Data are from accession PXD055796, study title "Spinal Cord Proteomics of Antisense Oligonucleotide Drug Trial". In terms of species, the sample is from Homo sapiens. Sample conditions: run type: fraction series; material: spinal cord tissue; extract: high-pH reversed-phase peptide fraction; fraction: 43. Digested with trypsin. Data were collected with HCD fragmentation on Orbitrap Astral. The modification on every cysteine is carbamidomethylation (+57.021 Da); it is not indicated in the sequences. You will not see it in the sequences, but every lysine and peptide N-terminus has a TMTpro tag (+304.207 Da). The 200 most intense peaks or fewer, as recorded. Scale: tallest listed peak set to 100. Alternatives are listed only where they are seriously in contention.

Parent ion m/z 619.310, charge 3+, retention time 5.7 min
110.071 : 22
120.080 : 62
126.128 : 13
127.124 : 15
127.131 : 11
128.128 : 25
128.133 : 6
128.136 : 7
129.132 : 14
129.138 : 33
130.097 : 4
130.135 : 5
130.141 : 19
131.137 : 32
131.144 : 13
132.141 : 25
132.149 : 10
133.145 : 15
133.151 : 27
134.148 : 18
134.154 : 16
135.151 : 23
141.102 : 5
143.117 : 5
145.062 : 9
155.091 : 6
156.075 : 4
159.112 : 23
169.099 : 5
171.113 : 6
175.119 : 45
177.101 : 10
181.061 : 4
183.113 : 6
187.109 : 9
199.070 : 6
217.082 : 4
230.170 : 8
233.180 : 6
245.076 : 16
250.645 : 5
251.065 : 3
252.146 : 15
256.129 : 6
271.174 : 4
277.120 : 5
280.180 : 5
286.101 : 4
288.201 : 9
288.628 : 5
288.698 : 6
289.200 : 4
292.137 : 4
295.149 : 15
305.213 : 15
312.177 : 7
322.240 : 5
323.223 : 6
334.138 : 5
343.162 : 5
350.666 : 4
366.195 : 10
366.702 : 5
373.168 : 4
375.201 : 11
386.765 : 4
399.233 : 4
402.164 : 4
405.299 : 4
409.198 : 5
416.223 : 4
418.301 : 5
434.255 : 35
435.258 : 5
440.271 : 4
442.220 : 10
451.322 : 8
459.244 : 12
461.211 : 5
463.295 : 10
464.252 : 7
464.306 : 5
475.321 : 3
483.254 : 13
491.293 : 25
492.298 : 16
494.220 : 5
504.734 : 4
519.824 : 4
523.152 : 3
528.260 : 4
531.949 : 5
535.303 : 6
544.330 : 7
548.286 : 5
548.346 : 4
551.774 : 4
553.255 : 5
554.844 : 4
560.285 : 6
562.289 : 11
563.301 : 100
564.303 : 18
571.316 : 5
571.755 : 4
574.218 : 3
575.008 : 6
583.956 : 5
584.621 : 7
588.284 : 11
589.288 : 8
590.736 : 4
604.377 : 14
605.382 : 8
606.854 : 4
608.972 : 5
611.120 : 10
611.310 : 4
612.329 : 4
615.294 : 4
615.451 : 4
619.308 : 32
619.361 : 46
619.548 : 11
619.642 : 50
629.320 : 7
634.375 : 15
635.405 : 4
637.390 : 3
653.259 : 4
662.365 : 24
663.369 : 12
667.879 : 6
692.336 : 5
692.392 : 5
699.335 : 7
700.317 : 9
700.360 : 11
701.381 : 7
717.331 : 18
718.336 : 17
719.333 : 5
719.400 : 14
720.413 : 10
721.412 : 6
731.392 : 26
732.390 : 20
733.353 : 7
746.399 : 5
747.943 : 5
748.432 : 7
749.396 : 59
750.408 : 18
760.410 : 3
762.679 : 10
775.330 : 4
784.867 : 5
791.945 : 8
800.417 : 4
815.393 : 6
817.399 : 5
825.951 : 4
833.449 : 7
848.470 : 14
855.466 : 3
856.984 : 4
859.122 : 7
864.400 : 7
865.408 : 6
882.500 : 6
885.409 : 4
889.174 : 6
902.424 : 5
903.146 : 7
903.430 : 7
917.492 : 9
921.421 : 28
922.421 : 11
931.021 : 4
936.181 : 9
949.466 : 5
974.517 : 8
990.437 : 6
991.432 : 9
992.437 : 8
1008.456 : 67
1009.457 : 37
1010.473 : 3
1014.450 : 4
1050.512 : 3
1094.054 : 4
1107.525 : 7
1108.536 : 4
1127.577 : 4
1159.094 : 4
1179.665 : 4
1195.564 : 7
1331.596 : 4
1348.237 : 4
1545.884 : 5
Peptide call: EEVSVSGFEEFHR - 0.99
Molecular formula: C76[13C]7H123N19[15N]2O27; Calculated mass: 1854.9073 Da; Matched intensity: 60%; Bonds covered: 12 of 12; Protein match: Thioredoxin domain-containing protein 17 (TXNDC17, Q9BRA2); Protein positions: 5-17; Organism: Homo sapiens
Ions assigned: 175.119 = y1, 312.177 = y2, 459.244 = y3, 588.284 = y4, 717.331 = y5, 864.400 = y6, 921.421 = y7, 461.211 = y7 2+, 1008.456 = y8, 504.734 = y8 2+, 1107.525 = y9, 434.255 = b1, 563.301 = b2, 662.365 = b3, 749.396 = b4, 848.470 = b5, 295.149 = y2-NH3, 442.220 = y3-NH3, 700.317 = y5-NH3, 990.437 = y8-H2O, 991.432 = y8-NH3, 731.392 = b4-H2O, 917.492 = b6-H2O, 974.517 = b7-H2O, 535.303 = a2, 634.375 = a3, 619.308 = prec 3+, 145.062 = internal SG, 159.112 = internal VS-CO, 169.099 = internal VS-H2O, 187.109 = internal VS, 277.120 = internal FE, 334.138 = internal GFE, 110.071 = immonium H, 120.080 = immonium F, 305.213 = tag ion, 126.128 = tag reporter, 127.124 = tag reporter, 127.131 = tag reporter, 128.128 = tag reporter, 128.133 = tag reporter, 128.136 = tag reporter, 129.132 = tag reporter, 129.138 = tag reporter, 130.135 = tag reporter, 130.141 = tag reporter, 131.137 = tag reporter, 131.144 = tag reporter, 132.141 = tag reporter, 132.149 = tag reporter, 133.145 = tag reporter, 133.151 = tag reporter, 134.148 = tag reporter, 134.154 = tag reporter, 135.151 = tag reporter, 435.258 = b1 isotope, 564.303 = b2 isotope, 589.288 = y4 isotope, 619.642 = prec 3+ isotope, 663.369 = b3 isotope, 718.336 = y5 isotope, 719.333 = y5 2nd isotope, 732.390 = b4-H2O isotope, 865.408 = y6 isotope, 922.421 = y7 isotope, 992.437 = y8-NH3 isotope, 1009.457 = y8 isotope, 1108.536 = y9 isotope